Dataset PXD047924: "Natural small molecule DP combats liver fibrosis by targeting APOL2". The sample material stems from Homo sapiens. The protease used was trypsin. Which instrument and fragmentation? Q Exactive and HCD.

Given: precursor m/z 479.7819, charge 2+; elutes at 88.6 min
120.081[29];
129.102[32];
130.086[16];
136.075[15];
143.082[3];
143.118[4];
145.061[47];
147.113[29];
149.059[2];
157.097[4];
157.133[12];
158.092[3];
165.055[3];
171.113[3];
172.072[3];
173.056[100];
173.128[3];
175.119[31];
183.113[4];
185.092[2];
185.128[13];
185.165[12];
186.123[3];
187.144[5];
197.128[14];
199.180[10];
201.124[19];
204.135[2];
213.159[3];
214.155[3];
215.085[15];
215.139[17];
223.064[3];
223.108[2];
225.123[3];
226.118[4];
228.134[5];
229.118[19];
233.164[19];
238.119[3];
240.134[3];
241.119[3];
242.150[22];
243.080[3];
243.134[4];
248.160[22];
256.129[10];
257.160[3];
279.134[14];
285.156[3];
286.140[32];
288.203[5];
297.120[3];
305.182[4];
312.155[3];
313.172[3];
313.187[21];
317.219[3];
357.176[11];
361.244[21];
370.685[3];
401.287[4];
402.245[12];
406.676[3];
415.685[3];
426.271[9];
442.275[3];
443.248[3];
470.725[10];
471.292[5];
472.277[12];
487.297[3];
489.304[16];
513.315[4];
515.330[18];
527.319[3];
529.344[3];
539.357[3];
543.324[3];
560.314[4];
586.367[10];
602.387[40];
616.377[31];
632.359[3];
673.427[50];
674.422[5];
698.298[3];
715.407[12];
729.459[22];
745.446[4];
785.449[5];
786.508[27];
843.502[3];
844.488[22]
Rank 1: [+43.0058]-ELALQITK
Match probability: 0.90
Modifications: carbamylation on the N-terminus
Chemical formula: C42H75N11O14
Theoretical neutral mass: 957.5495 Da
Matched intensity: 46%
Cleavages seen: 7 of 7
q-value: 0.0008
Protein: Probable ATP-dependent RNA helicase DDX46 (DDX46, Q7L014)
Residues the ladder does not order: none
Fragment annotation: y1-H2O (129.102), y1-NH3 (130.086), a1 (145.061), y1 (147.113), b1 (173.056), y2 (248.160), b2 (286.140), int. ALQ (313.187), b3 (357.176), y3 (361.244), int. LALQ (426.271), y4-H2O (471.292), y4-NH3 (472.277), y4 (489.304), y5 (602.387), y6 (673.427), y7 (786.508)